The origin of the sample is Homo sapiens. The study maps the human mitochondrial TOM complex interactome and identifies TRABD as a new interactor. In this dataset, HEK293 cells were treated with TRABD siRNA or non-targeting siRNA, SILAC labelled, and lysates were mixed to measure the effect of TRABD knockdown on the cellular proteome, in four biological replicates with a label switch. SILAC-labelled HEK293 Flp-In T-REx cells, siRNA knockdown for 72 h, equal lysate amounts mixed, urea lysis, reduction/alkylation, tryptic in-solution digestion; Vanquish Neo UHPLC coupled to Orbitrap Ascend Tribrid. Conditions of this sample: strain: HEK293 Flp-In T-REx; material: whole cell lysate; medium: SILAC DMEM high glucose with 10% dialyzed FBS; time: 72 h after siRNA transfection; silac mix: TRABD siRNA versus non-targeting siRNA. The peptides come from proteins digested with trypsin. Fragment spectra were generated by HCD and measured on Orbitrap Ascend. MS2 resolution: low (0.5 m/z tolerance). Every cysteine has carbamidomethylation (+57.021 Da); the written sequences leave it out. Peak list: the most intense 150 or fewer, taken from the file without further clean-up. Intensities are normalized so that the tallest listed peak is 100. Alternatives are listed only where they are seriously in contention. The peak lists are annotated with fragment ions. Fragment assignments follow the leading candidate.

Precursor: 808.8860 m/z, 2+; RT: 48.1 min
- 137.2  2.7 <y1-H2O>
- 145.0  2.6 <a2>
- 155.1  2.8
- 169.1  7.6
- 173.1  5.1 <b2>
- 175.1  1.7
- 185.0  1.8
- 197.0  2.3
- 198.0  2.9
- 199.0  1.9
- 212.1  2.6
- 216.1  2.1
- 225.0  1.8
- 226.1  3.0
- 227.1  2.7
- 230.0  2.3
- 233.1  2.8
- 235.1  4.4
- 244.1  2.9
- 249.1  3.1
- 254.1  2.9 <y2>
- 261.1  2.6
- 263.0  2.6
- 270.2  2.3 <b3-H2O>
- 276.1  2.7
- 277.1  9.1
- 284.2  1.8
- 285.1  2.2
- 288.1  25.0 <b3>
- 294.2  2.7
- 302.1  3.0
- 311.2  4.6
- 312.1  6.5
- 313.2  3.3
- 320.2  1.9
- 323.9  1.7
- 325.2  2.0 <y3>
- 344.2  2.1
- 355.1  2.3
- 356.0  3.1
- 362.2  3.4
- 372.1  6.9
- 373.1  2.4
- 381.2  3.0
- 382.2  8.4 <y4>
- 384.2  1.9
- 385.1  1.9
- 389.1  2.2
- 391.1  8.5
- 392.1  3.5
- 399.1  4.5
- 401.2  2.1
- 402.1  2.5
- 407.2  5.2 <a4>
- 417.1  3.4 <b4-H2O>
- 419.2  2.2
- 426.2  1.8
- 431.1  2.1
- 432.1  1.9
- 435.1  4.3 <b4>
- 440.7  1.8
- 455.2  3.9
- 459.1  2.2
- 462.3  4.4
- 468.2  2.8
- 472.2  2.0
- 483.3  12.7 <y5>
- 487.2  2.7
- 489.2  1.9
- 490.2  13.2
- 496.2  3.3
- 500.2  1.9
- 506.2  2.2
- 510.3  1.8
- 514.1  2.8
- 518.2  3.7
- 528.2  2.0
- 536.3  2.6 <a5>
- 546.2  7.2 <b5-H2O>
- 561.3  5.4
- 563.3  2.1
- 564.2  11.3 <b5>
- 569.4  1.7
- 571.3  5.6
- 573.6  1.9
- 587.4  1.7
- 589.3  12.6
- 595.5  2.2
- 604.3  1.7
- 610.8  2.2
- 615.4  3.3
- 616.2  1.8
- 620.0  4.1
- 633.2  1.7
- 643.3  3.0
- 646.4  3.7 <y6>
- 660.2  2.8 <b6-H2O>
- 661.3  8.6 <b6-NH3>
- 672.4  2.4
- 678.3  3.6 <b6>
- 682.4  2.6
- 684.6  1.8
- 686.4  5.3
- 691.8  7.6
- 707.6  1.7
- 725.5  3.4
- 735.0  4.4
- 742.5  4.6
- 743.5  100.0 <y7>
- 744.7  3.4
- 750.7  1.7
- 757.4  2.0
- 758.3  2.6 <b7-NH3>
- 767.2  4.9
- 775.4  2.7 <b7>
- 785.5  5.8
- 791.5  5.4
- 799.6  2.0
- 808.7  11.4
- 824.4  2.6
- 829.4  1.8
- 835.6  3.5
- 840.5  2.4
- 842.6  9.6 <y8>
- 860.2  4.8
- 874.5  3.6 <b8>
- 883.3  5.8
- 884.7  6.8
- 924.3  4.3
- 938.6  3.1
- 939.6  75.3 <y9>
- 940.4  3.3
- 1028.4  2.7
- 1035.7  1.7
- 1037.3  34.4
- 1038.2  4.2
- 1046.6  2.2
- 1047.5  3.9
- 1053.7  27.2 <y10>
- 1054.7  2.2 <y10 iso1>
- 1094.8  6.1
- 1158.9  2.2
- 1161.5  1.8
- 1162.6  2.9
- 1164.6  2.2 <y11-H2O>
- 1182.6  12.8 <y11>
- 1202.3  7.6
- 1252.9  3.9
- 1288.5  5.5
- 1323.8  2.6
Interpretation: DGDFENPVPYTGAVK[+8.0142], 98%
Chemical formula: C66[13C]6H105N15[15N]2O25
Calculated mass: 1615.7610 Da
Precursor error: -2.2 ppm
Matched intensity: 44%
Protein match: Endoplasmic reticulum resident protein 29 (ERP29, P30040)
Protein positions: 123-137
Order taken from the database: D1-G2, V14-K15